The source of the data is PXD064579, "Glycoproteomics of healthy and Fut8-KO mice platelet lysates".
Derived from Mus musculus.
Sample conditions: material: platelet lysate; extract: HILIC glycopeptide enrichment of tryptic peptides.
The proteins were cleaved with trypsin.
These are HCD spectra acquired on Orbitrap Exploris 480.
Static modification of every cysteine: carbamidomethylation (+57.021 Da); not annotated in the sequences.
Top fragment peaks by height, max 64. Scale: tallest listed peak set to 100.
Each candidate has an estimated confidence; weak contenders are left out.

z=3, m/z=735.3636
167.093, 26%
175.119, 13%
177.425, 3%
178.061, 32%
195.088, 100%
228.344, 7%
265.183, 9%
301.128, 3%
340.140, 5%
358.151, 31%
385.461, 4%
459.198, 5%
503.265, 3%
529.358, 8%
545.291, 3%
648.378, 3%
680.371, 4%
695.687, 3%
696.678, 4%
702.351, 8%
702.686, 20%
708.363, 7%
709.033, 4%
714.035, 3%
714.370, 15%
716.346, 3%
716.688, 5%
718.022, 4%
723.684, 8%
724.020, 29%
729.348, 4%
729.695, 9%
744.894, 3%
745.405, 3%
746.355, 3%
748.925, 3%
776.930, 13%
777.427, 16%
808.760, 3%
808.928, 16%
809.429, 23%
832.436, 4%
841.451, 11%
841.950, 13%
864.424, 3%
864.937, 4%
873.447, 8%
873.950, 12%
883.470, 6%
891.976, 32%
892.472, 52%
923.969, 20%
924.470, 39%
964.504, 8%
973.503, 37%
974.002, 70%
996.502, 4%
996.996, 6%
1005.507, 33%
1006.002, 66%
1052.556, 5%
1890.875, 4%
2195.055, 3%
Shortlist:
1. GHYTEGAELIENVM[Oxidation]DVVRR (0.90)
Modified residues: oxidation on M14; Molecular formula: C93H150N28O32S; Precursor error: -0.1 ppm; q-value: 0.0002; Observed mass: 2203.069 Da
Fragment annotation:
* 167.093 = a(2)
* 175.119 = y(1)
* 195.088 = b(2)
* 265.183 = y(4)^2
* 340.140 = b(3)-H2O
* 358.151 = b(3)
* 459.198 = b(4)
* 529.358 = y(4)
* 648.378 = y(11)-CH4SO^2
* 680.371 = y(11)^2
* 714.035 = prec-CH4SO^3
* 729.695 = prec-NH3^3
* 744.894 = y(12)^2
* 776.930 = y(14)-CH4SO^2
* 777.427 = y(14)-CH4SO^2 iso1
* 808.928 = y(14)^2
* 809.429 = y(14)^2 iso1
* 841.451 = y(15)-CH4SO^2
* 841.950 = y(15)-CH4SO^2 iso1
* 864.937 = y(15)-NH3^2
* 873.447 = y(15)^2
* 873.950 = y(15)^2 iso1
* 891.976 = y(16)-CH4SO^2
* 892.472 = y(16)-CH4SO^2 iso1
* 923.969 = y(16)^2
* 924.470 = y(16)^2 iso1
* 973.503 = y(17)-CH4SO^2
* 974.002 = y(17)-CH4SO^2 iso1
* 996.502 = y(17)-H2O^2
* 996.996 = y(17)-NH3^2
* 1005.507 = y(17)^2
* 1006.002 = y(17)^2 iso1